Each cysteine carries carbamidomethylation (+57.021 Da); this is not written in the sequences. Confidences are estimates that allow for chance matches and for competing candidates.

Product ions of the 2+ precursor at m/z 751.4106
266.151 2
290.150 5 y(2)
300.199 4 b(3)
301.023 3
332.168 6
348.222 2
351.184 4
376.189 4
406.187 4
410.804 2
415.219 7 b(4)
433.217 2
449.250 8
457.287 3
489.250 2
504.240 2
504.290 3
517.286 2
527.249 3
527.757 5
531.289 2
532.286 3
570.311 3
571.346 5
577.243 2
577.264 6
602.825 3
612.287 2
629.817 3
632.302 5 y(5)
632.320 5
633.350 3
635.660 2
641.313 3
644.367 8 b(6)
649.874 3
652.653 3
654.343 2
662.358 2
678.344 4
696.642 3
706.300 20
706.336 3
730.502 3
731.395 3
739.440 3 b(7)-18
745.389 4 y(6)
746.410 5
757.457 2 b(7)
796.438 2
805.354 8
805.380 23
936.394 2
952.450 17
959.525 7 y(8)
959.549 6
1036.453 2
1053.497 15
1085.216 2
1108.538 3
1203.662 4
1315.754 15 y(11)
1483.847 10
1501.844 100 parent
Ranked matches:
  SVLDKTIINLDDR (90%)
Modified residues: none
Elemental formula: C64H112N18O23
Calculated mass: 1500.8148 Da
Error: -5.4 ppm
Order not shown by the fragments: S1-V2, N9-D11, D12-R13

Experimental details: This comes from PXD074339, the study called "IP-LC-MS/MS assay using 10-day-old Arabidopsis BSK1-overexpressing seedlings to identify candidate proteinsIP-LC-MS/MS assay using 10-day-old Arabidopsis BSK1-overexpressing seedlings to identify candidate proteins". Organism(s): Arabidopsis thaliana. Sample conditions: material: seedlings; time: 10 days; extract: anti-GFP immunoprecipitation. The peptides result from digestion with trypsin. MS instrument: timsTOF Pro | fragmentation: CID.